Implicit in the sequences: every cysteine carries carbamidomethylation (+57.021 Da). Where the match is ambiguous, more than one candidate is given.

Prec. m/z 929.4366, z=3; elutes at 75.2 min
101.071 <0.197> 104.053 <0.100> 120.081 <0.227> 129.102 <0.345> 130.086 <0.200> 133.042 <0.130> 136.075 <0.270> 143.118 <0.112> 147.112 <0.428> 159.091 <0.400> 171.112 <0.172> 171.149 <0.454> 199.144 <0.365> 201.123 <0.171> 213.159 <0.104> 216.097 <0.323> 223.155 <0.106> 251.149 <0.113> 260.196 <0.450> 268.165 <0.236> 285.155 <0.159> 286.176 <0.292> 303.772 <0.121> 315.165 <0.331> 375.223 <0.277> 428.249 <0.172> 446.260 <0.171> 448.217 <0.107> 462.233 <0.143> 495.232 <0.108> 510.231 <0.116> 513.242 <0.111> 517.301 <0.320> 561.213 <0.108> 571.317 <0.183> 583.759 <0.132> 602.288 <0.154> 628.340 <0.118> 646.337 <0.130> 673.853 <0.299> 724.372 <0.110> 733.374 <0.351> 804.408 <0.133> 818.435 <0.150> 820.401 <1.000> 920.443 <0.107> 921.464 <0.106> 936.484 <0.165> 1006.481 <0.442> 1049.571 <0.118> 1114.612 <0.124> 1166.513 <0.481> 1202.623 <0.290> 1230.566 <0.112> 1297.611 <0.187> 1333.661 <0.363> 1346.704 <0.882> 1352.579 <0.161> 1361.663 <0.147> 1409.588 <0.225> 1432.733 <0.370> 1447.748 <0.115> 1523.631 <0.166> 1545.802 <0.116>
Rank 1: VVSLGYQAFGLQNGGECWSSEAADIK
Confidence: 90%
Next best: none in contention
Mods: only the fixed ones | Calculated mass: 2785.3017 Da | Intensity explained: 60% | Protein: Uncharacterized protein LOC116302554 (LOC116302554, A0A6P8IME2) | Observed mass: 2785.288 Da
Ions assigned: y1 at 147.11; y2 at 260.20; y3 at 375.22; y4 at 446.26; y5 at 517.30; y6 at 646.34; y7 at 733.37; y8 at 820.40; y9 at 1006.48; y10 at 1166.51; y10^2+ at 583.76; y12 at 1352.58; y13 at 1409.59; y14 at 1523.63; b2 at 199.14; b3 at 286.18; b8 at 818.44; y1-H2O at 129.10; y1-NH3 at 130.09; y4-H2O at 428.25; y9-NH3^2+ at 495.23; b3-H2O at 268.17; a2 at 171.15; int LG-CO at 143.12; int LG at 171.11; int SL at 201.12; int LGYQ at 462.23; int YQAF at 510.23; imm(Q) at 101.07; imm(F) at 120.08; imm(C(cam)) at 133.04; imm(Y) at 136.08; imm(W) at 159.09

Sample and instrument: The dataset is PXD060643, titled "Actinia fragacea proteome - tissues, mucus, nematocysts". Species sampled: Actinia fragacea. Experimental condition: material: nematocysts; extract: SDT buffer protein extract, trypsin digest. Digestion was done with trypsin. Acquisition was done on Q Exactive HF.